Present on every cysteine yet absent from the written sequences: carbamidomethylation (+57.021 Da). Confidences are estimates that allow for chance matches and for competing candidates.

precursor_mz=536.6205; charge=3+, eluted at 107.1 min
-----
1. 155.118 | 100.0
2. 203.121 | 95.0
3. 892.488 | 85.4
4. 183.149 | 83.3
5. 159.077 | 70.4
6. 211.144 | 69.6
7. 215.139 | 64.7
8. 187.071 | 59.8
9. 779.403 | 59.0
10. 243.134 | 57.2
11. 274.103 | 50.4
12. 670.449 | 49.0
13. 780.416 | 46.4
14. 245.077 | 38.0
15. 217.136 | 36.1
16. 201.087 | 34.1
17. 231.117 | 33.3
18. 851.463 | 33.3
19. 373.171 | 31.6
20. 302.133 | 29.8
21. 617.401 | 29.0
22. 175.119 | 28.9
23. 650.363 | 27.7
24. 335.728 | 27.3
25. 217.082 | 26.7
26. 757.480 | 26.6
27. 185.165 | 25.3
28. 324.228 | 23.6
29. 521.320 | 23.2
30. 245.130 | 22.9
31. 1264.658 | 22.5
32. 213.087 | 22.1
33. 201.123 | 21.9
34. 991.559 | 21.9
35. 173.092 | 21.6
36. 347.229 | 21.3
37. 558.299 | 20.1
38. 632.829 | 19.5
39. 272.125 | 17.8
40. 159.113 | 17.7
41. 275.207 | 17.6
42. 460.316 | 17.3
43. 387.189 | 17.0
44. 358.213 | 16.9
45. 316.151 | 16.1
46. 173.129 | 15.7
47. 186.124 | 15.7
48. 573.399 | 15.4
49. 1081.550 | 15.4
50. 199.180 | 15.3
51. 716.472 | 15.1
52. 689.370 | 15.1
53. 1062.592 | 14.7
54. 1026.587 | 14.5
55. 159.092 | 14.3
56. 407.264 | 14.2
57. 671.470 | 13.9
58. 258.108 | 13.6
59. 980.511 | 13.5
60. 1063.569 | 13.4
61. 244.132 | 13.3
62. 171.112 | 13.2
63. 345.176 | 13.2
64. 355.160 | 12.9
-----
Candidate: VMISDAVLEEFRAK, very high, 99%
PTMs: none
Chemical formula: C71H118N18O22S
Precursor error: +0.5 ppm
Bonds covered: 8 of 13
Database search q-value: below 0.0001
Residues the ladder does not order: V1-M2, S4-D5, F11-K14
Marked peaks: y4 = 521.320, y5 = 650.363, y6 = 779.403, y7 = 892.488, y8 = 991.559, y9 = 1062.592, y11 = 1264.658, y11++ = 632.829, y12++ = 689.370, b2 = 231.117, y2-NH3 = 201.123, a2 = 203.121, internal-SDA = 274.103, internal-ISD = 316.151, internal-SDAV = 373.171, internal-ISDA = 387.189
Likely also present: DAAEAATEAGFSVDKK, charge 3, m/z 537.26; its peaks: b2 = 187.071, b3 = 258.108, y2 = 275.207, y8 = 851.463, y9 = 980.511, y10 = 1081.550

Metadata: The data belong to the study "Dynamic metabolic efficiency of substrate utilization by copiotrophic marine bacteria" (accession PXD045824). The study covers Alteromonas macleodii and Ruegeria pomeroyi DSS-3. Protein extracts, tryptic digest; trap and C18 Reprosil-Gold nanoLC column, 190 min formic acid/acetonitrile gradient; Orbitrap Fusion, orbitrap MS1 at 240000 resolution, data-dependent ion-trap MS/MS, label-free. Experimental condition: strain: DSS-3; material: cells; medium: glucose + acetate. Digested with trypsin. The mass spectrometer used for acquisition was Orbitrap Fusion.